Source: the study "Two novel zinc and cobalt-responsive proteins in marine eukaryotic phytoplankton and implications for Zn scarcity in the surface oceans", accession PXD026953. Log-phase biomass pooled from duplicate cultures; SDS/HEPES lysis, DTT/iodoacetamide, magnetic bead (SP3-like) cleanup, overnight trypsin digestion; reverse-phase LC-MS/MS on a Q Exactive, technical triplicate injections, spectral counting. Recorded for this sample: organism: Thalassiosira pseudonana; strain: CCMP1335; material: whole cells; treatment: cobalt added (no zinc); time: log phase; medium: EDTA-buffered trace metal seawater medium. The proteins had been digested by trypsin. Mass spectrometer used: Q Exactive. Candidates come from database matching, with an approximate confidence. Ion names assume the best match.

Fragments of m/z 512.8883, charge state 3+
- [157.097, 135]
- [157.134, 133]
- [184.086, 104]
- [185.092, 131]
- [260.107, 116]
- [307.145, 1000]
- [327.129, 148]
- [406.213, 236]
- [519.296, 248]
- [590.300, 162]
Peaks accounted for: y2 = 307.145; y3 = 406.213; y4 = 519.296; int(VC(cam)) = 260.107
Sequences that fit:
* VM(ox)HEC(cam)ESELVC(cam)K (0.90)
Molecular formula: C61H101N17O23S3; Matched intensity: 66%; Bond coverage: 3 of 11; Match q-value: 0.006; Observed mass: 1535.643 Da